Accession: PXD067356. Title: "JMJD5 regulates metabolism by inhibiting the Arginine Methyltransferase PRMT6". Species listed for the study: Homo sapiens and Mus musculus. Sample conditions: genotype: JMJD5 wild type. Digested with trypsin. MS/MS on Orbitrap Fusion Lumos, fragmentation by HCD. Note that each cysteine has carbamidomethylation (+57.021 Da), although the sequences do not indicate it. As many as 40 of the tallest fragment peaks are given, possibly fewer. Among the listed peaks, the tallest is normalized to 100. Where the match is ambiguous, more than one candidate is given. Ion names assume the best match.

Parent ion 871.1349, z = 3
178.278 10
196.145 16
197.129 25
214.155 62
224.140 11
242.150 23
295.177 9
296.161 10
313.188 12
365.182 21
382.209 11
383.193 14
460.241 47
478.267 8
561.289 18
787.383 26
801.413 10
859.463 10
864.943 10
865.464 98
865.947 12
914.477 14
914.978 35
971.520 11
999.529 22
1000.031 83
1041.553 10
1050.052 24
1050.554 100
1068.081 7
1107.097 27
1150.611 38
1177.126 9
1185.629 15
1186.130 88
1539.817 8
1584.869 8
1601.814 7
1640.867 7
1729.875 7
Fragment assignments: 460.241 (y4), 561.289 (y5 +T), 787.383 (y7 +PE), 864.943 (y16++), 914.477 (y17++ +V), 999.529 (y19++ +GL), 1050.052 (y20++ +T), 1185.629 (y23++ +ASL), 242.150 (b2 +QI), 313.188 (b3 +A), 1177.126 (y23-NH3++), 224.140 (b2-H2O), 295.177 (b3-H2O), 296.161 (b3-NH3), 382.209 (b4-H2O), 383.193 (b4-NH3), 1068.081 (b21-NH3++), 214.155 (a2), 865.464 (prec-NH3+++)
ID: QIASLTGLVQSALLRGSEPETPSEK
Confidence in the match: 90%
Modified residues: none
Chemical formula: C112H191N31O40
Monoisotopic mass: 2610.3865 Da
Share of listed intensity explained: 45%
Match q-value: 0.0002